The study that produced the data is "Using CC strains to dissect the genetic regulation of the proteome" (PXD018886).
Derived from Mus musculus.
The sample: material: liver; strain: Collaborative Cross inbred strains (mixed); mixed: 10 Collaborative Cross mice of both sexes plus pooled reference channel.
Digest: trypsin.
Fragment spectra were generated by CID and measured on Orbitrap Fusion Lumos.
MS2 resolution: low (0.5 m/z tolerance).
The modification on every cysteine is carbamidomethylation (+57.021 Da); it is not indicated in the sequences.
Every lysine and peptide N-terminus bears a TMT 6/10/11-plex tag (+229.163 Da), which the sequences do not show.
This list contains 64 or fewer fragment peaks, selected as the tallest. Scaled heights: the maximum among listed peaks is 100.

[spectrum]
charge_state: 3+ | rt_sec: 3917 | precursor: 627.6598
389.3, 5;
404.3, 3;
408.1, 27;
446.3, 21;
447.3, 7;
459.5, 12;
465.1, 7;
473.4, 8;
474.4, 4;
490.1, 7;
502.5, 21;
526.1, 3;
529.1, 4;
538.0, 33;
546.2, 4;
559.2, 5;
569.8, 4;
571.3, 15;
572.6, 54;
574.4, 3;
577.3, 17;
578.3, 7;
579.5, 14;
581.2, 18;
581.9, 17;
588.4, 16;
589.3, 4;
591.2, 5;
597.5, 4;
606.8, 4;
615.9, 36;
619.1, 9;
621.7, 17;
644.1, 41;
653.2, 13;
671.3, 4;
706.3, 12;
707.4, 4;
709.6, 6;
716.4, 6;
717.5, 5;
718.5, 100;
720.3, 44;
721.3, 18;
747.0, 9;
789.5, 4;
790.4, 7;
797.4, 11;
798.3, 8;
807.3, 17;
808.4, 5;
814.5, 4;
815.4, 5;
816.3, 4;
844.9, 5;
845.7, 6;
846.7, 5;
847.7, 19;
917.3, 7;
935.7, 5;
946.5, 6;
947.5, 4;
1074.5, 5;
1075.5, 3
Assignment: FITEPEGATEMGTLR
Match confidence: high, 99%
Could also be: none close
Modifications: only the fixed ones
Elemental formula: C79[13C]4H134N19[15N]O27S
Mass error: +1.2 ppm
Share of listed intensity explained: 58%
Bond coverage: 9 of 14
Protein: Cingulin (Cgn, P59242)
Protein positions: 16-30
Interpreted peaks:
- 389.3: y3
- 404.3: y7²⁺
- 446.3: y4
- 447.3: y4 isotope
- 502.5: b7²⁺
- 538.0: b8²⁺
- 577.3: y5
- 578.3: y5 isotope
- 579.5: b9-H2O²⁺
- 581.2: y11²⁺
- 588.4: b9²⁺
- 621.7: parent-H2O³⁺
- 644.1: b10-H2O²⁺
- 653.2: b10²⁺
- 706.3: y6
- 707.4: y6 isotope
- 718.5: b11²⁺
- 720.3: b4
- 721.3: b4 isotope
- 747.0: b12²⁺
- 797.4: b13²⁺
- 807.3: y7
- 808.4: y7 isotope
- 946.5: b6
- 947.5: b6 isotope
- 1074.5: b8
- 1075.5: b8 isotope